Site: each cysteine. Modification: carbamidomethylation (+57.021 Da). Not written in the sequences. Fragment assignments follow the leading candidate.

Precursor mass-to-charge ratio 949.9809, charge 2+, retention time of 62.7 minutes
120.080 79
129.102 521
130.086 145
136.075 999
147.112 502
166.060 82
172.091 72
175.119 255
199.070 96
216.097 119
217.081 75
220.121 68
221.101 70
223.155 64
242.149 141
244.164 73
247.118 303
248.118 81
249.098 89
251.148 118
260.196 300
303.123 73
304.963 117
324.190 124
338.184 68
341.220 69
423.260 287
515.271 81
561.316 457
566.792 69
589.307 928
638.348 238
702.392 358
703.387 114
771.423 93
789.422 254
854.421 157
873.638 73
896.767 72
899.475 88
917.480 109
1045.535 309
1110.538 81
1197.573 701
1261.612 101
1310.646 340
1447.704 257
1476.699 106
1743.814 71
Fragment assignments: 129.102 is y1-H2O, 130.086 is y1-NH3, 136.075 is Imm-Y, 147.112 is y1, 199.070 is internal SE-H2O, 216.097 is internal SQ, 217.081 is internal SE, 223.155 is internal HL-CO, 242.149 is internal LQ, 251.148 is internal HL, 260.196 is y2, 324.190 is b3, 338.184 is internal HLS, 341.220 is internal VLQ, 423.260 is y3, 561.316 is a5, 566.792 is b10++, 589.307 is b5, 638.348 is y5, 702.392 is b6, 789.422 is b7, 854.421 is y7, 899.475 is b8-H2O, 917.480 is b8, 1045.535 is b9, 1110.538 is y9, 1197.573 is y10, 1261.612 is b11, 1310.646 is y11, 1447.704 is y12, 1476.699 is b13
Best candidate: (pyro)-QVLQHLSQQSESQYLK, probability 0.99
Error: -3.2 ppm; Cleavages seen: 12 of 15; Source protein: E3 ubiquitin-protein ligase HACE1 (Hace1, Q3U0D9); Location: 275-290; Species: Mus musculus; Observed mass: 1897.947 Da; Stretches of unproven order: Q1-L3, S12-Q13

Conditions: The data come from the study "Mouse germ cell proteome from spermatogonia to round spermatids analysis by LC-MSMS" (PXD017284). Derived from Mus musculus. Recorded for this sample: material: male germ cells; fraction: fraction 3. Proteolytic enzyme: trypsin. The mass spectrometer used was Q Exactive HF, with HCD as the fragmentation method.